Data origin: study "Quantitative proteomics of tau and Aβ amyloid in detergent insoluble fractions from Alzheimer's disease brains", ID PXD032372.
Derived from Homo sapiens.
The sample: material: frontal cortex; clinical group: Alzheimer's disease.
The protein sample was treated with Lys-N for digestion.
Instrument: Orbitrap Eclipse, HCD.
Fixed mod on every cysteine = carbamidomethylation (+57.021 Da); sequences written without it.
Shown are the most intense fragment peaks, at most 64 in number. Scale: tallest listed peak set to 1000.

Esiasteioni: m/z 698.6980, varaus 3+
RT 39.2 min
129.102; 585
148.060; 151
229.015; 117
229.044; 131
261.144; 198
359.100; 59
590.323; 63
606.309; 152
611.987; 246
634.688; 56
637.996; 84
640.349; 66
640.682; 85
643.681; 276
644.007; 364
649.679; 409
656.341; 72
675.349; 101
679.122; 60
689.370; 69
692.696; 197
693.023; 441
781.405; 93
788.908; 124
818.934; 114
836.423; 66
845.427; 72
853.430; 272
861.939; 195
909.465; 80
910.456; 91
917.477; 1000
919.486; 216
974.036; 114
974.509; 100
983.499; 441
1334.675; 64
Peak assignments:
y1 +E: 148.060
y2 +L: 261.144
y10++: 590.323
y14++: 818.934
y17++ +EAE: 983.499
b15++: 853.430
b16++ +K: 917.477
y16-NH3++: 910.456
p-H2O+++: 692.696
p-NH3+++: 693.023
Ranking:
#1 KEAETRAEFAERSVTKLE | highly likely, 90%
Elemental formula: C89H148N26O32
Bonds covered: 6 of 17
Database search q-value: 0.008
Species: Homo sapiens
Measured neutral mass: 2093.072 Da
Residues whose order the peaks leave open: E2-E4, T5-E8, F9-T15